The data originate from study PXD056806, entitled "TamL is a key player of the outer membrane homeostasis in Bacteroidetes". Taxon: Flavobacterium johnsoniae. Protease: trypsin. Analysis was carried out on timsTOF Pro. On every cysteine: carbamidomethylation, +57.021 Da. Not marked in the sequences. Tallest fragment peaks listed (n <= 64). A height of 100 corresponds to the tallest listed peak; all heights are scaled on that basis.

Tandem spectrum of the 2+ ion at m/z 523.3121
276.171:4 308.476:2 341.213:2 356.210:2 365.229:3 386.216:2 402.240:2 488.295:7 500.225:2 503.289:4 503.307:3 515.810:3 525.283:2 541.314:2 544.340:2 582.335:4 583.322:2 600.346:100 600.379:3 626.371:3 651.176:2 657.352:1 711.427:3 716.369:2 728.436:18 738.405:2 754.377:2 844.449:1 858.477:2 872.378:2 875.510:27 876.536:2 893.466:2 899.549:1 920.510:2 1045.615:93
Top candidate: AVFKPTGLGR
P(correct): 99%
Cleavages seen: 5 of 9
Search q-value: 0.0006
Cleavage: one end was not made by the enzyme
Residues whose order the peaks leave open: A1-V2, G7-R10
What each peak is: 276.171 [internal FK]; 356.210 [y7-NH3^2]; 402.240 [y4]; 503.289 [y5]; 582.335 [y6-H2O]; 583.322 [y6-NH3]; 600.346 [y6]; 626.371 [b6-H2O]; 711.427 [y7-NH3]; 728.436 [y7]; 858.477 [y8-NH3]; 875.510 [y8]; 1045.615 [p]